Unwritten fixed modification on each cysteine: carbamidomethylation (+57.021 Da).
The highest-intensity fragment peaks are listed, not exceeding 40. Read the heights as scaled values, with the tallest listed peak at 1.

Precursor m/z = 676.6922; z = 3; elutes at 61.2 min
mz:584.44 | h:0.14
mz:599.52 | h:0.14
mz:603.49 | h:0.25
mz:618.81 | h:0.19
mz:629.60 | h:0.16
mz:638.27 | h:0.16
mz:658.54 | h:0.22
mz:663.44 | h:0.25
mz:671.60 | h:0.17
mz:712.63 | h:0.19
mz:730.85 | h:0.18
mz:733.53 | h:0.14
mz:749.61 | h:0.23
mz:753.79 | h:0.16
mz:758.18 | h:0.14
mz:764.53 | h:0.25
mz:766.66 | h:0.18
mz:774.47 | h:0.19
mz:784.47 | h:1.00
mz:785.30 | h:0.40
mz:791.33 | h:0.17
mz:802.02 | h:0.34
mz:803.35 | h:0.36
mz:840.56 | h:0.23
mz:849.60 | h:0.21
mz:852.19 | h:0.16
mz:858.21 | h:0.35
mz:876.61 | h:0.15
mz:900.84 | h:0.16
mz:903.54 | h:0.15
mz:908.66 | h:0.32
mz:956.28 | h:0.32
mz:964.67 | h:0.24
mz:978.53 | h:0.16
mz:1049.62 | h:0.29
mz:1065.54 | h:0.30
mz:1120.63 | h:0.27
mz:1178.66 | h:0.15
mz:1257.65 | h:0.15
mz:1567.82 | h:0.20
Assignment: VLTFPEYITSLSESGTKR
Estimated confidence: very high, 99%
Formula: C91H146N22O30; Error: -1.4 ppm; Matched intensity: 32%; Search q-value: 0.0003; From protein: Astrotactin-1 isoform X1 (ASTN1, A0ABM5G9I3); Position in protein: 932-949; Protein's organism: Pogona vitticeps; Neutral mass: 2027.055 Da; Stretches of unproven order: V1-L2, F4-E6, S10-L11, S12-R18
Fragment annotation: 671.60 is y12++, 764.53 is y7, 784.47 is y14++ or b14++, 858.21 is y15++, 908.66 is y16++, 964.67 is y9, 1065.54 is y10, 1178.66 is y11, 1567.82 is y14 or b14

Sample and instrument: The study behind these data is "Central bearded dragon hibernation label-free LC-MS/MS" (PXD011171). The sample derives from Pogona vitticeps. Digestion enzyme: trypsin. The mass spectrometer was Orbitrap Fusion Lumos. Fragment m/z values are accurate only to about 0.5.